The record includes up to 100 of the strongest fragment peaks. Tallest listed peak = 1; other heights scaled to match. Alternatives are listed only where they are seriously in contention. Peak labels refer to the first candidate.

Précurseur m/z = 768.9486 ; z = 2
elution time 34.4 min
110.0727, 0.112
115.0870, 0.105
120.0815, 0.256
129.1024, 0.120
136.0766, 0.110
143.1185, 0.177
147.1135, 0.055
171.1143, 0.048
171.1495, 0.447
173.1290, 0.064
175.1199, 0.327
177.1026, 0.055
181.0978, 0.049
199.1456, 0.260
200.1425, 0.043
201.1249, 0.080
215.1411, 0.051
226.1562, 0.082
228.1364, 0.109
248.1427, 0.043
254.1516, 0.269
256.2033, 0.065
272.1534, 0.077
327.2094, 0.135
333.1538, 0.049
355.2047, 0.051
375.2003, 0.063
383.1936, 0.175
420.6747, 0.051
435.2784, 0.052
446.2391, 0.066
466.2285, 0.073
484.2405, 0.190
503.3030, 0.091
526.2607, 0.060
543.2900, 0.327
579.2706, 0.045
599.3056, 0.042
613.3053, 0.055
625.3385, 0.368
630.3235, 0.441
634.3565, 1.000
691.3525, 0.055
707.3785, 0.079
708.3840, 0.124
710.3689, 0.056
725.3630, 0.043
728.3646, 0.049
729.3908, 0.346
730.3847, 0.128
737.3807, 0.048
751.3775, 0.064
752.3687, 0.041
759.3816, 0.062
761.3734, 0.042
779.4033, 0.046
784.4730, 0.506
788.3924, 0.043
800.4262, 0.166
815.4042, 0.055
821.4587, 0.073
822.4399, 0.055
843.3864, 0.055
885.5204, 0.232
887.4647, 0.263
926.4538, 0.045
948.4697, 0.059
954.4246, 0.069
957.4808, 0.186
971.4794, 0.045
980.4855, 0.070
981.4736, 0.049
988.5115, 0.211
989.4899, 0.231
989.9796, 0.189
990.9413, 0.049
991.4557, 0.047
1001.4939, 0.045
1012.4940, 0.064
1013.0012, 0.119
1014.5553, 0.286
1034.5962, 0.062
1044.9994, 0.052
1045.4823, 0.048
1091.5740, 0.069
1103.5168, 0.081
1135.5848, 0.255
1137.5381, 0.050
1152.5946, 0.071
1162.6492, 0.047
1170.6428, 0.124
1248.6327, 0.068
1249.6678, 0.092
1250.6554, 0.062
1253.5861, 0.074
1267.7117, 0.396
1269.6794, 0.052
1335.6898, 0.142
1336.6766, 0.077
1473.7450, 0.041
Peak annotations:
634.3565	y11(2+)
784.4730	y7
1267.7117	y11
175.1199	y1
1014.5553	y9
885.5204	y8
484.2405	int. PK(fo)ET
383.1936	int. PK(fo)E
1170.6428	y10
129.1024	a2
503.3030	y4
1034.5962	b10
Candidate: VGIPK(fo)ETPALTINR (0.90)
Error: +10.1 ppm
Backbone bonds with an ion: 7 of 13
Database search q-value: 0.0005
Protein match: 3-ketoacyl-CoA thiolase, mitochondrial (ACAA2, P42765)
Residues: 77-90
Protein's organism: Homo sapiens
Order not fixed by the main ion series: V1-I3, P8-L10, T11-N13

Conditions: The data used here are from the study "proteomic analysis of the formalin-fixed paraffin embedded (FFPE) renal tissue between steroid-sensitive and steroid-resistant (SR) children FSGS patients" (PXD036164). The sample was prepared from Homo sapiens. Sample details: material: kidney biopsy, formalin-fixed paraffin-embedded; clinical group: focal segmental glomerulosclerosis (children). Proteolysis was carried out with trypsin. The spectra come from Q Exactive HF, and fragmentation was by HCD.